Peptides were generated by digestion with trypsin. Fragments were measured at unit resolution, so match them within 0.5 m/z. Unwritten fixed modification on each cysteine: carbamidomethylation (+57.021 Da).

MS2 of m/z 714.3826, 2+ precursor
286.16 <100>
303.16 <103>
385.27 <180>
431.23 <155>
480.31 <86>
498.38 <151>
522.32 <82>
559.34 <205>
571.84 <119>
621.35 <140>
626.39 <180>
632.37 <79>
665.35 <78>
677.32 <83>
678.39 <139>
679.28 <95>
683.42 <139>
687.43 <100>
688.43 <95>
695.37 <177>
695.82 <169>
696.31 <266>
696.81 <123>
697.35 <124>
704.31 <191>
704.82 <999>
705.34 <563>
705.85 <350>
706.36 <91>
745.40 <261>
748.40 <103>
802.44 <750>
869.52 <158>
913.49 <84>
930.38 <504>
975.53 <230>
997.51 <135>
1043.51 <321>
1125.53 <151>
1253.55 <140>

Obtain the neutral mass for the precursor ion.
Multiplying (m/z − 1.00728) by 2 gives a neutral mass of 1426.751 Da.

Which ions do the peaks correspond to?
mz,ion
802.44,y_7
705.34,precursor-H2O 2+
930.38,y_8
1043.51,y_9
745.40,y_6
559.34,y_4
385.27,b_4
626.39,b_6
869.52,b_9
431.23,y_3
498.38,b_5
1125.53,b_11 or y_10-NH3
621.35,y_11 2+
1253.55,b_12
683.42,b_7
997.51,b_10
571.84,y_10 2+
303.16,y_2
286.16,b_3
480.31,b_5-H2O
913.49,y_8-NH3
522.32,y_9 2+
665.35,b_7-H2O

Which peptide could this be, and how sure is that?
SVVVLQGGEQQQR
Confidence in the match: confident, 99%